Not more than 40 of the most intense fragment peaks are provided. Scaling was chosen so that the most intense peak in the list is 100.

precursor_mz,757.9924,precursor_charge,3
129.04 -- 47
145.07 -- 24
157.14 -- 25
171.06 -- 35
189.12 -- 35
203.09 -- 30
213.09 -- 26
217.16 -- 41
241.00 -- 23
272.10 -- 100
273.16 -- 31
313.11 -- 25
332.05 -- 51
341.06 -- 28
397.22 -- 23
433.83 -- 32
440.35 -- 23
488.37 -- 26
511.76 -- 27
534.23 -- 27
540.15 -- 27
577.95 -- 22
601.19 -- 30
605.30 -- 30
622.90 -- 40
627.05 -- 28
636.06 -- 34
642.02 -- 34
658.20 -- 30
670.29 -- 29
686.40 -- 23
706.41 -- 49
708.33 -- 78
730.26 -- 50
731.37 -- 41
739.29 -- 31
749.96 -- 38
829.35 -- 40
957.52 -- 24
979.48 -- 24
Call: TDDSQETQDS(+79.97)QKVELSEPR - 0.90; or TDDSQET(+79.97)QDSQKVELSEPR - 0.05
Localization is not certain.
Formula: C87H143N26O43P; Theoretical neutral mass: 2270.9540 Da; Bonds covered: 9 of 18; Protein match: DNA replication licensing factor MCM3 (Mcm3, P25206); Residues: 729-747; Taxon: Mus musculus; Measured neutral mass: 2270.955 Da
Labelled peaks for the leading candidate:
mz,ion
272.10,y2
488.37,y4
601.19,y5
730.26,y6
829.35,y7
957.52,y8
627.05,y10++
217.16,b2
332.05,b3
534.23,y9-H2O++
577.95,y10-H3PO4++
749.96,y13-H3PO4++
979.48,y17-H3PO4++
189.12,a2
658.20,b11++ or b6-H2O

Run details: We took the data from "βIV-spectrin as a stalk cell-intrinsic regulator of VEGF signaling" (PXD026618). The sample is from Mus musculus. Recorded for this sample: material: endothelial cells; extract: phosphopeptide enrichment, Fe-NTA. The instrument used was Orbitrap Fusion Lumos. Expect fragment mass errors of up to 0.5 m/z.